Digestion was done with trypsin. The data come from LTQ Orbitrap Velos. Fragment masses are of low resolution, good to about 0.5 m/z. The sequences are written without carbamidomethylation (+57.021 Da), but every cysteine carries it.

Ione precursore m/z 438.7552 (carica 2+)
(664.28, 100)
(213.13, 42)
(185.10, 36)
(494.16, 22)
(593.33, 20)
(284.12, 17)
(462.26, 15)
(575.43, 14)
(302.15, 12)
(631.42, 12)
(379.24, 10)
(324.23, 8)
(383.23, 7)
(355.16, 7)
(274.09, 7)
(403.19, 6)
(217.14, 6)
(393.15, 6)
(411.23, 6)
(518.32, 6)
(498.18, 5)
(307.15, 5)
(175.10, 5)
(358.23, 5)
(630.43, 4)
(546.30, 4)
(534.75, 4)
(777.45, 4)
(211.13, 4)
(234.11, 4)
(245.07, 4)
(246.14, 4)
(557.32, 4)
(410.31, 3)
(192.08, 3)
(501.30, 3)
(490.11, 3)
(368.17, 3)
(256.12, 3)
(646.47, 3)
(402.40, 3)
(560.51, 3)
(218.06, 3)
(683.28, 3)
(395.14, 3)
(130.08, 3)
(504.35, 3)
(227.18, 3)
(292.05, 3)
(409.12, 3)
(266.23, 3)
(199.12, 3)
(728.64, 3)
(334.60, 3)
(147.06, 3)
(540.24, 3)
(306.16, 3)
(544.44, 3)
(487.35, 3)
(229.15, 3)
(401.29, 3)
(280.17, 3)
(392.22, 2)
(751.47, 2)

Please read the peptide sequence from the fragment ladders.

The uncharged mass of the precursor at m/z 438.7552 (2+) is 875.496 Da.

y ions, from the C-terminus, starting at water plus a proton (19.018):
y1 175.10: +156.08 = R
y3 379.24: +204.14 = tentatively F + G, or G + M(+15.99), order unknown
y4 494.16: +114.92 = D
y5 593.33: +99.17 = V
y6 664.28: +70.95 = A
y7 777.45: +113.17 = L/I
From the last y ion to the intact peptide (MH+): 99.05 = V

Start at 1.007 (a proton) and follow the b series from the N-terminus:
b2 213.13: +212.12 = tentatively D + P, or L/I + V, order unknown
b3 284.12: +70.99 = A
b4 383.23: +99.11 = V
b5 498.18: +114.95 = D
Gap from the last b ion to MH+ - H2O: 360.31 = an open gap

That gives VLAVD<gap 204.14>R; these steps do not settle the rest. I and L are not distinguished.

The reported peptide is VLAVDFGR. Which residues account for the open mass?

FG weighs 204.090, for the gap of 204.14.
The whole peptide comes to 875.487 Da, against 875.496 measured.

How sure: firm, 99%
Peak identities:
664.28  y6
213.13  b2
185.10  a2
494.16  y4
593.33  y5
284.12  b3
379.24  y3
383.23  b4
498.18  b5
175.10  y1
777.45  y7
256.12  a3
266.23  b3-H2O